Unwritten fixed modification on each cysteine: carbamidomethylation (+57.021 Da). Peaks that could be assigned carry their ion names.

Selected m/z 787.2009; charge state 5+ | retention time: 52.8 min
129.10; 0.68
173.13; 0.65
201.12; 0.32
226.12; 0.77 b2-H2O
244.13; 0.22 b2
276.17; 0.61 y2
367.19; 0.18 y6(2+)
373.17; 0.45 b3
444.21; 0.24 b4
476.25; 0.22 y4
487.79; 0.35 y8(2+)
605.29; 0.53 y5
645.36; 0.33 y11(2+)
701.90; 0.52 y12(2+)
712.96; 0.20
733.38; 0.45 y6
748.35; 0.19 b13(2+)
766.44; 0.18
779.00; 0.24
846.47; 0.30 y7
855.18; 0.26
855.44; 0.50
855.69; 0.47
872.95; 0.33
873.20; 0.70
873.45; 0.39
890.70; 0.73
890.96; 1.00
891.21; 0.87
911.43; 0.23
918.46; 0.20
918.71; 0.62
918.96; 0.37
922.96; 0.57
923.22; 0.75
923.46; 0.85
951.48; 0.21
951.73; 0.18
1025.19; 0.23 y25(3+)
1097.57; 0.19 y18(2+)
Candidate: [+43.0058]-SLEAASEKYSEKEDKYEEEIKLLSDKLKEAETR, high, 90%
Modified residues: carbamylation on the N-terminus
Elemental formula: C169H275N43O64
Error: +2.4 ppm
Explained intensity: 33%
Bond coverage: 14 of 32
Species: Homo sapiens
Stretches of unproven order: S1-L2, A5-K8, Y9-E13, D14-K15, Y16-K21, L23-D25, A30-E31, T32-R33

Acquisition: Origin (species): Homo sapiens. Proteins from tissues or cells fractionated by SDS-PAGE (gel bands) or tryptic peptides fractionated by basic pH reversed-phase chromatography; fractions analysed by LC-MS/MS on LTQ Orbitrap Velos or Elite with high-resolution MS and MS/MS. The sample: clinical group: histologically normal; time: fetal; material: testis; extract: basic reversed-phase peptide fractionation; method: basic reversed-phase fractionation, LTQ Orbitrap Elite; fraction: 22. Enzyme used for proteolysis: trypsin. MS/MS fragmentation: HCD.